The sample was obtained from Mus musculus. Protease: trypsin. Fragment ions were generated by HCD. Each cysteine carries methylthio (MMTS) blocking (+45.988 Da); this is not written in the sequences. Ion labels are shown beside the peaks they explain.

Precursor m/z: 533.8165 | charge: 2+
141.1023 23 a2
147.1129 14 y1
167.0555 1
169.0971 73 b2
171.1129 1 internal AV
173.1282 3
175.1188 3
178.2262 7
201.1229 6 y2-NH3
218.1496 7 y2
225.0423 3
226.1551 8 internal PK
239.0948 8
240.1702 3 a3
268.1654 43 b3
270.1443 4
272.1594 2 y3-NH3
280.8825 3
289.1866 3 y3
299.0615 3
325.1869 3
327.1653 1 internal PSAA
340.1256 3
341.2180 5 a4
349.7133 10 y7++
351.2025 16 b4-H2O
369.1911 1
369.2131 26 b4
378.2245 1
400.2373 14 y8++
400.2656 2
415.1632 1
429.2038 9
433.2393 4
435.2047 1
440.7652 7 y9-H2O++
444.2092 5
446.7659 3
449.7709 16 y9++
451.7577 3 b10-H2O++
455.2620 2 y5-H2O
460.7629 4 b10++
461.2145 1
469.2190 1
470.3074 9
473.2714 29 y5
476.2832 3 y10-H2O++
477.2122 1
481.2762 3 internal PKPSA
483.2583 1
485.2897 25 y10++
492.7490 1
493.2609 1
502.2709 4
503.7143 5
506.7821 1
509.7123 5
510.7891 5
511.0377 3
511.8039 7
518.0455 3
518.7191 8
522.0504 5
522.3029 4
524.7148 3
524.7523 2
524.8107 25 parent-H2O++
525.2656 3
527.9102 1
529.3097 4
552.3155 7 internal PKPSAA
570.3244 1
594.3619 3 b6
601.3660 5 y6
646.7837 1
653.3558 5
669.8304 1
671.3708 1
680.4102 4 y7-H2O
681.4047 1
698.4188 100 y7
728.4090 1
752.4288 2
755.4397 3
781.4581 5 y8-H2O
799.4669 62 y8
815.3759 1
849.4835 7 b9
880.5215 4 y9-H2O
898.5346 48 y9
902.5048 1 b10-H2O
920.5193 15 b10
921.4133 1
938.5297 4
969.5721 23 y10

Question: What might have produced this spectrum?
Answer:
  PAVTPKPSAAK - good
  APVTPRGRGR - speculative
The evidence is split between these peptides.

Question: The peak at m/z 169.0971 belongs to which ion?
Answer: m/z 169.0971 is labelled b2, which refers to the first 2 residues (PA), charge 1+.